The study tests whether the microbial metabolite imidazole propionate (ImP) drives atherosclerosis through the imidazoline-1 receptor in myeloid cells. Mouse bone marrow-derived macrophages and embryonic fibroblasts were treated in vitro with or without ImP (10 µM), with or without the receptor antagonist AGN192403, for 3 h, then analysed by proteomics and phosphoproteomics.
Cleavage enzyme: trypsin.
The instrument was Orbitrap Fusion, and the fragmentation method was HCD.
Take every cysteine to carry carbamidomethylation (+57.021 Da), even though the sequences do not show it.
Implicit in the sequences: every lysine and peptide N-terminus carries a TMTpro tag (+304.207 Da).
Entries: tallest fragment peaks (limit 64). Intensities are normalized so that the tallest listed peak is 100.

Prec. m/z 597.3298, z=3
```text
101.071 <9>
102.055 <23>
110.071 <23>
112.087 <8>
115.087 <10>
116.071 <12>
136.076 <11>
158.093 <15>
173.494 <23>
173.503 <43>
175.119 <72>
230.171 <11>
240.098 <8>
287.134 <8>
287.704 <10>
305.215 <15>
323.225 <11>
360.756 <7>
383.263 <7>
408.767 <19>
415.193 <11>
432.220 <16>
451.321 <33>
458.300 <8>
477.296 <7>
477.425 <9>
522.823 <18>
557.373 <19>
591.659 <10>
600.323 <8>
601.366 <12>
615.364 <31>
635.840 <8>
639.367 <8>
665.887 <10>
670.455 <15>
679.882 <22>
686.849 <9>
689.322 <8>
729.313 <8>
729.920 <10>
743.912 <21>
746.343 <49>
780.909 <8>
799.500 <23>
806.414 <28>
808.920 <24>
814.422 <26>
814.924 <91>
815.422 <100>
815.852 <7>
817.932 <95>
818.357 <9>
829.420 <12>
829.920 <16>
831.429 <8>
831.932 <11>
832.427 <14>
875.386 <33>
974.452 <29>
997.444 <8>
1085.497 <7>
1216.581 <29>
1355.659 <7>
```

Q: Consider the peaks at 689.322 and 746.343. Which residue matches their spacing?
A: Peak-to-peak difference 57.021; matches glycine (G), residue mass 57.021.

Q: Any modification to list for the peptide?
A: No reportable modification.

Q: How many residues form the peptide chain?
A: The peptide is 12 residues long.

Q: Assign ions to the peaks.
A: y1 +R = 175.12, y3 +QE = 432.22, y5 +QE = 689.32, y6 +G = 746.34, y7 +E = 875.39, y8 +V = 974.45, y10 +LE = 1216.58, y11++ +R = 686.85, b2++ +LR = 287.70, b4++ +LE = 408.77, b5++ +V = 458.30, b6++ +E = 522.82, b8++ +GQ = 615.36, b9++ +E = 679.88, b10++ +Q = 743.91, y1-NH3 = 158.09, y2-NH3 = 287.13, y3-NH3 = 415.19, y6-NH3 = 729.31, y9-H2O = 1085.50, y11-NH3 = 1355.66, b2-NH3 = 557.37, b3-NH3 = 670.46, b4-NH3 = 799.50, precursor-NH3+++ = 591.66, imm(Q) = 101.07, imm(E) = 102.06, imm(R-NH3) = 112.09, whole tag = 305.22

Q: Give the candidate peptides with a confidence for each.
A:
* LRLEVEGQEQER [0.99]

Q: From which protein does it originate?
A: Caldesmon 1 (Cald1, E9QA15), residues 268 to 279.

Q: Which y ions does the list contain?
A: y1, y3, y5, y6, y7, y8, y10 and y11.

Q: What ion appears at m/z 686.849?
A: The ion y11++ gives the peak at m/z 686.849; it corresponds to the last 11 residues (RLEVEGQEQER), charge 2+.